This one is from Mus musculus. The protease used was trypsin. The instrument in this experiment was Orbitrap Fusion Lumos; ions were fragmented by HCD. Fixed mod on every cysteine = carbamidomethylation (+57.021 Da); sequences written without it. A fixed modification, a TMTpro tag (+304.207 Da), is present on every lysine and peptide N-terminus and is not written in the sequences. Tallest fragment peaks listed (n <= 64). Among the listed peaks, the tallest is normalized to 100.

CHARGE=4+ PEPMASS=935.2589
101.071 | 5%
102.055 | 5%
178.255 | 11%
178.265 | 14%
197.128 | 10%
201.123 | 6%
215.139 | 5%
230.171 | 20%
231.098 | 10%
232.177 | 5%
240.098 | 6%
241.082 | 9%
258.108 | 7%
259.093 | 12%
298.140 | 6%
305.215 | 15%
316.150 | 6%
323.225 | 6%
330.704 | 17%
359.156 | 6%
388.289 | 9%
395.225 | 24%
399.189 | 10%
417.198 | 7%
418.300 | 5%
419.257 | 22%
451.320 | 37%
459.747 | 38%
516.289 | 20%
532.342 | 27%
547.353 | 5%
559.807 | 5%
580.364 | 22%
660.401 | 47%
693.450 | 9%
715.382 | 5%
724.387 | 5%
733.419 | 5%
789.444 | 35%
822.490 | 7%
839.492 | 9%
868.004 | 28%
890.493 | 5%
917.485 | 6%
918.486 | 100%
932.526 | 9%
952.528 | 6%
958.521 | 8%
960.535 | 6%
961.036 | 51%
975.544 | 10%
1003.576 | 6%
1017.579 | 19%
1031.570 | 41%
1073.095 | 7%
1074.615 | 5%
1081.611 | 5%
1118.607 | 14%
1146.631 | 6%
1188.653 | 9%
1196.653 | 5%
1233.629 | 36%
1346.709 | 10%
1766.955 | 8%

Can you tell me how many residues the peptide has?
It contains 25 residues.

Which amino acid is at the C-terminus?
Lysine, written K.

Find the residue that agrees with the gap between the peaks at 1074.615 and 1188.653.
Observed 114.038, residue mass 114.043, matched to asparagine (N).

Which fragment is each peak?
y1 +K 451.320, y2 +E 580.364, y3 +L 693.450, y4 +E 822.490, y5 +H(ox) 975.544, y6 +V 1074.615, y7 +N 1188.653, y9^2 +GK 839.492, y10^2 +G 868.004, y11^2 +E 932.526, y12^2 +G 961.036, y13^2 +L 1017.579, y14^2 +Q 1081.611, y16^2 +TE 1196.653, b1 +N 419.257, b2 +L 532.342, b3 +Q 660.401, b4 +E 789.444, b5 +E 918.486, b6 +I 1031.570, b7 +S 1118.607, b8 +D 1233.629, b9 +L 1346.709, y5-17 958.521, y12-17^2 952.528, y14-17^2 1073.095, a5 890.493, a6 1003.576, LT-18 internal 197.128, IS internal 201.123, LT internal 215.139, TE internal 231.098, QE-18 internal 240.098, EE-18 internal 241.082, QE internal 258.108, EE internal 259.093, ISD-18 internal 298.140, ISD internal 316.150, TEQ internal 359.156, SDLT internal 417.198, KN internal 547.353, Imm-Q 101.071, Imm-E 102.055, cleaved tag 305.215

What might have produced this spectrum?
1) NLQEEISDLTEQLGEGGKNVH(ox)ELEK (fairly confident)

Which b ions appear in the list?
b1, b2, b3, b4, b5, b6, b7, b8 and b9.

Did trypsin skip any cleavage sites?
Uncut after K18; total 1.

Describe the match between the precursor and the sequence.
The m/z calculates to 935.2558, so the error is +3.3 ppm.

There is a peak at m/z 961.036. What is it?
m/z: 961.036 | Ion: y12^2 | Description: the last 12 residues (GEGGKNVHELEK), charge 2+